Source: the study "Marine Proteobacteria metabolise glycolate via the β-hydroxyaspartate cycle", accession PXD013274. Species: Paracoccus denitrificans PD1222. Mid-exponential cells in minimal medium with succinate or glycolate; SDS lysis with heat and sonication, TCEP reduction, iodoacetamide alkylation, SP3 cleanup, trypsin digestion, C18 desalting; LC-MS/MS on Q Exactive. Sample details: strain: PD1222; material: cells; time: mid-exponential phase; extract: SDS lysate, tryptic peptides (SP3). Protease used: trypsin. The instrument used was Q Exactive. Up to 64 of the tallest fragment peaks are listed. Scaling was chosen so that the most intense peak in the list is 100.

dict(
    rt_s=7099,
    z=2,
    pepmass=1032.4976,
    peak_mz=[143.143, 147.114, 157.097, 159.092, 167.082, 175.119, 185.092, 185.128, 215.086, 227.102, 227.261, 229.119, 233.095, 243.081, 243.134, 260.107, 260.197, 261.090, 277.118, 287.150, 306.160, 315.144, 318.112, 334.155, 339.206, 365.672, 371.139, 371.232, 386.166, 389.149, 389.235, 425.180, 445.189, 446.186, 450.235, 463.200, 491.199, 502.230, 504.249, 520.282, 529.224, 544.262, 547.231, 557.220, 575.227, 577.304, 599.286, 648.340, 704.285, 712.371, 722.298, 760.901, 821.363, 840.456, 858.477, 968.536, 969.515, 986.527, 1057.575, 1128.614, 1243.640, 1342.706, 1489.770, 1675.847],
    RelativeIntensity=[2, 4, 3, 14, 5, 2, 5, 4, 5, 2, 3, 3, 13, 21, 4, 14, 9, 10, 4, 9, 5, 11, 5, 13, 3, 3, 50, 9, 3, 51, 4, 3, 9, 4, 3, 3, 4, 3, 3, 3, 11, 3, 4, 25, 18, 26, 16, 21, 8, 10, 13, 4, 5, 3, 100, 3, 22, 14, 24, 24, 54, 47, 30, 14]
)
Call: EMQWFVDAAQPLAGMEIK
Reliability: 0.99
Mods: none; Precursor mass error: -2.4 ppm; Bond coverage: 15 of 17; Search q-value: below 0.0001; Precursor neutral mass: 2062.981 Da; Order not shown by the fragments: E1-M2, P11-L12
Identified fragments: 147.114 y1 | 159.092 W immonium | 185.128 int(LA) | 233.095 a2 | 243.081 b2-H2O | 243.134 int(EI) | 260.107 int(MQ) | 260.197 y2 | 261.090 b2 | 287.150 int(QW-CO) | 306.160 int(WF-CO) | 315.144 int(QW) | 318.112 int(GME) | 334.155 int(WF) | 339.206 int(QPL) | 371.139 b3-H2O | 371.232 y3-H2O | 386.166 int(DAAQ) | 389.149 b3 | 389.235 y3 | 446.186 int(MQW) | 520.282 y4 | 547.231 a4 | 557.220 b4-H2O | 575.227 b4 | 577.304 y5 | 599.286 int(PLAGME) | 648.340 y6 | 704.285 b5-H2O | 722.298 b5 | 821.363 b6 | 840.456 y8-H2O | 858.477 y8 | 968.536 y9-H2O | 969.515 y9-NH3 | 986.527 y9 | 1057.575 y10 | 1128.614 y11 | 1243.640 y12 | 1342.706 y13 | 1489.770 y14 | 1675.847 y15